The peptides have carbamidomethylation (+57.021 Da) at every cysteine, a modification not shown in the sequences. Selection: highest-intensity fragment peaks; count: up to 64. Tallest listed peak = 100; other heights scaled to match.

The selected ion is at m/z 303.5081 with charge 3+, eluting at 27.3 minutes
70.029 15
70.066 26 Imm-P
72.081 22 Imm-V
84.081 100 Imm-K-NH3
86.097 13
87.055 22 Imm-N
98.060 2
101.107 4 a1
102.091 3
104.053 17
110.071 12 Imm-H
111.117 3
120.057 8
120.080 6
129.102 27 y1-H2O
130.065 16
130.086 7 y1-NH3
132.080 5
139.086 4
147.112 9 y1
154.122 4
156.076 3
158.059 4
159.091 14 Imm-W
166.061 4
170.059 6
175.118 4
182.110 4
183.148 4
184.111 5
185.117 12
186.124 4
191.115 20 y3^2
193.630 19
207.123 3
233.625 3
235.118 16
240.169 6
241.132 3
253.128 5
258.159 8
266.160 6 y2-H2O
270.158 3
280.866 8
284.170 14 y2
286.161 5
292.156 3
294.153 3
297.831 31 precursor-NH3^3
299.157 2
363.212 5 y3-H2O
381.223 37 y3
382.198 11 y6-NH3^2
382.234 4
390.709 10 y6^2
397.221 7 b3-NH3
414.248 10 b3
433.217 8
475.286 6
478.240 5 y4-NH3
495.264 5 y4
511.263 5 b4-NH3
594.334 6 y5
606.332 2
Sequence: KWVNPHK (0.99)
Mods: none | Calculated mass: 907.5028 Da | Error: -0.4 ppm | Share of listed intensity explained: 62% | Cleavages seen: 6 of 6 | From protein: Glucose-6-phosphate 1-dehydrogenase (G6PD, P11413) | Protein's organism: Homo sapiens | Cleavage: one end was not made by the enzyme | Order not fixed by the main ion series: none

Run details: The material is from Homo sapiens. Conditions of this sample: strain: HEK293T; material: immunoprecipitated Flag-tagged G6PD (gel band); extract: anti-Flag immunoprecipitation, in-gel tryptic digest. Cleavage enzyme: trypsin. Instrument: Q Exactive, HCD.